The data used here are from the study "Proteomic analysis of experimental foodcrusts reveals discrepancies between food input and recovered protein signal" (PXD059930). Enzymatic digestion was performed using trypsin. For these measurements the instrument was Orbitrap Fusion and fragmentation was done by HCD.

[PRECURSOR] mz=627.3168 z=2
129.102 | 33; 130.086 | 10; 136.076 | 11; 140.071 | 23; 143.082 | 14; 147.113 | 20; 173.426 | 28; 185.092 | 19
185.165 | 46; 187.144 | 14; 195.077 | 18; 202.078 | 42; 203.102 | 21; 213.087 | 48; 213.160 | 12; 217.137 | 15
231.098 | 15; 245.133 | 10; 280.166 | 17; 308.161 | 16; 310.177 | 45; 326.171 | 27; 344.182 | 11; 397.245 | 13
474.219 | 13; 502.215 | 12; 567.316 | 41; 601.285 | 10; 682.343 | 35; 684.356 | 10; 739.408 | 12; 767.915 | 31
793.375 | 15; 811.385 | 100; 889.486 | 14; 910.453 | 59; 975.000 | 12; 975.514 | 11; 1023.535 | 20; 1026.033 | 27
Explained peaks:
* 129.102 = y1-H2O
* 130.086 = y1-NH3
* 136.076 = imm(Y)
* 147.113 = y1
* 185.165 = int. LV-CO
* 203.102 = a2
* 213.087 = b2-H2O
* 213.160 = int. LV
* 231.098 = b2
* 310.177 = y2
* 326.171 = b3-H2O
* 344.182 = b3
* 567.316 = y5
* 682.343 = y6
* 793.375 = y7-H2O
* 811.385 = y7
* 910.453 = y8
* 1023.535 = y9
First choice: ETLVEDSGLYK
Assignment confidence: 0.99
PTMs: none | Molecular formula: C55H88N12O21 | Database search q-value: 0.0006 | Measured neutral mass: 1252.619 Da